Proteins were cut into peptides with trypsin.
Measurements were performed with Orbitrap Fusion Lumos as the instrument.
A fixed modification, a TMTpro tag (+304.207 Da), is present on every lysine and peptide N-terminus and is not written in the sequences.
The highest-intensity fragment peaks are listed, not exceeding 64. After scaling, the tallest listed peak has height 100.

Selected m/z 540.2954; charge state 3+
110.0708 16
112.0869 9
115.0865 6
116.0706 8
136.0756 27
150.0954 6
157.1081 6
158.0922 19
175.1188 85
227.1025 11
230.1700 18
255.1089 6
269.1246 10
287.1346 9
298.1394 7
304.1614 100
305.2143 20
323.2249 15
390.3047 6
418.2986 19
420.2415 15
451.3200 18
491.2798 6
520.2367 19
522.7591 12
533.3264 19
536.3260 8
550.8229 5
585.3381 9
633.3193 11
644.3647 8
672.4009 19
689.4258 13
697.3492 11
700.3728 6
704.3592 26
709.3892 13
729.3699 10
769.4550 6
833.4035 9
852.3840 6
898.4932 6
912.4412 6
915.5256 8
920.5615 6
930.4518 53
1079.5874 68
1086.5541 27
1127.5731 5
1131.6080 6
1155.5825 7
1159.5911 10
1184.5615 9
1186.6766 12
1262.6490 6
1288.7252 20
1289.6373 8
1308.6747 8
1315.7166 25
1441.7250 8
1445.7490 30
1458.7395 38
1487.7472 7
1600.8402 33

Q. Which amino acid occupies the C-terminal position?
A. It is arginine (R).

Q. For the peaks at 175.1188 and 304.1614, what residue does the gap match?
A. The spacing of 129.0426 matches glutamate (E), whose residue mass is 129.0426.

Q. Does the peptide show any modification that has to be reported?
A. No, nothing to report.

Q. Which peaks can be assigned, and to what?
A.
mz,ion
175.1188,y1
304.1614,y2
520.2367,y4
633.3193,y5
704.3592,y6
833.4035,y7
930.4518,y8
1086.5541,y9
418.2986,b1
533.3264,b2
689.4258,b3
915.5256,b5
1186.6766,b8
1315.7166,b9
157.1081,y1-H2O
158.0922,y1-NH3
287.1346,y2-NH3
912.4412,y8-H2O
1184.5615,y10-NH3
672.4009,b3-NH3
769.4550,b4-NH3
898.4932,b5-NH3
390.3047,a1
227.1025,int(PE)
298.1394,int(PEA)
112.0869,immonium R-NH3
305.2143,whole tag

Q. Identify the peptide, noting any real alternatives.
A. IDRPEAISEER
Match confidence: 99%

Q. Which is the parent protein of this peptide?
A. Small COPII coat GTPase SAR1B (Sar1b, Q9CQC9), residues 136 to 146.